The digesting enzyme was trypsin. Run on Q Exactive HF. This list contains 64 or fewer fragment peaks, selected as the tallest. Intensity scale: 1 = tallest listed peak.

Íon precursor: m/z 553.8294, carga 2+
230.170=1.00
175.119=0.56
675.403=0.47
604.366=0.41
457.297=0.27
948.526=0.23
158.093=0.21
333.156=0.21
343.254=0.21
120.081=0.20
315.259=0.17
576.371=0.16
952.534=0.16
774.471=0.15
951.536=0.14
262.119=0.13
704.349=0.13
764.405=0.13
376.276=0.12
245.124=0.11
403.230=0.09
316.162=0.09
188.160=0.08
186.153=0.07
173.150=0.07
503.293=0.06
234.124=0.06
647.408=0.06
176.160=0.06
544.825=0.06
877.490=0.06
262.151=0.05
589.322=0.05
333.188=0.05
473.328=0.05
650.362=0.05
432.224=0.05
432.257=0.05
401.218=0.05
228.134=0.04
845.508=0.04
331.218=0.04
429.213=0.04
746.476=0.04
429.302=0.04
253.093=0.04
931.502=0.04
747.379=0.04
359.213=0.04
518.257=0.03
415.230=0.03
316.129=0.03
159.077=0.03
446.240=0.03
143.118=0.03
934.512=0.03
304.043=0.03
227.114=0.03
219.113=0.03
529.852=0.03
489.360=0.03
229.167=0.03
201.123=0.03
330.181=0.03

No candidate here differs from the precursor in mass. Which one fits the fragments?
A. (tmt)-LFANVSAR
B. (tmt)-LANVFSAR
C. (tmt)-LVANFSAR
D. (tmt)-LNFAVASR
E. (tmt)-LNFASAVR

(tmt)-LNFAVASR, option D.

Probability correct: 99%
Fragment ions:
- 230.17: whole tag
- 175.12: y1
- 675.40: b4
- 604.37: b3
- 457.30: b2
- 158.09: y1-NH3
- 333.16: internal NFA
- 343.25: b1
- 120.08: Imm-F
- 315.26: a1
- 576.37: a3
- 774.47: b5
- 262.12: internal NF
- 764.41: y7
- 245.12: y2-NH3
- 316.16: y3-NH3
- 503.29: y5
- 234.12: internal NF-CO
- 647.41: a4
- 544.83: precursor-H2O++
- 262.15: y2
- 333.19: y3
- 650.36: y6
- 432.22: internal NFAV
- 432.26: y4
- 845.51: b6
- 746.48: a5
- 429.30: a2
- 747.38: y7-NH3
- 415.23: y4-NH3
- 159.08: internal AS
- 219.11: internal FA